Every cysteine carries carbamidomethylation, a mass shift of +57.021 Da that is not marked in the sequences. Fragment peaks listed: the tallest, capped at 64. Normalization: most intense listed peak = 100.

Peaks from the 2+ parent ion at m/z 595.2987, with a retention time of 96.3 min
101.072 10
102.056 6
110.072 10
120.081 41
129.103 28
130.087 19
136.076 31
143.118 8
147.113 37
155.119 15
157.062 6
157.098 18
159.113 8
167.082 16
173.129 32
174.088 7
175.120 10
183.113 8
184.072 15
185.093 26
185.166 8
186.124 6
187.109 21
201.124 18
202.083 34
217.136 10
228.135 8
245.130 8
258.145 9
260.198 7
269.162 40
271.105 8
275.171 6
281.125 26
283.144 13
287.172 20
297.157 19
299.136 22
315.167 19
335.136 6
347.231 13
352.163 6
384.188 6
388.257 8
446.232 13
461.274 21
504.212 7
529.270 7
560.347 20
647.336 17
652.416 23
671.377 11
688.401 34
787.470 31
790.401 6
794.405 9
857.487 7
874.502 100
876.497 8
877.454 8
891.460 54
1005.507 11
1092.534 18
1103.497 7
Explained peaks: 147.113 is y1, 275.171 is y2, 388.257 is y3, 647.336 is y6, 794.405 is y7, 891.460 is y8, 446.232 is y8++, 1005.507 is y9, 1092.534 is y10, 185.093 is b2, 299.136 is b3, 129.103 is y1-H2O, 130.087 is y1-NH3, 258.145 is y2-NH3, 315.167 is y6-H2O++, 167.082 is b2-H2O, 281.125 is b3-H2O, 157.098 is a2, 504.212 is PFSGD internal, 101.072 is imm. Q, 120.081 is imm. F
Proposed peptide: PSNPFSGDLQK
Confidence: firm, 99%
Modified residues: none
Chemical formula: C52H80N14O18
Share of listed intensity explained: 38%
Backbone bonds with an ion: 8 of 10
Protein: Numb-like protein (NUMBL, Q9Y6R0)
Location: 593-603
Taxon: Homo sapiens
Neutral mass: 1188.583 Da
Order not shown by the fragments: S6-D8
Further peaks fit a co-eluting peptide: GGSISVQVNSIK (2+, m/z 594.84): 202.083 is b3, 260.198 is y2, 347.231 is y3, 461.274 is y4, 688.401 is y6, 787.470 is y7, 874.502 is y8

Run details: Taxonomy: Homo sapiens. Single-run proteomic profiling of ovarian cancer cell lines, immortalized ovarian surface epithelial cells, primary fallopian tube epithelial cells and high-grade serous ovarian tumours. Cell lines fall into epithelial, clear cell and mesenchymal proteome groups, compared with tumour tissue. Experimental condition: material: cell line; strain: IGROV1. Peptides were generated by digestion with trypsin. Note that fragmentation was by HCD.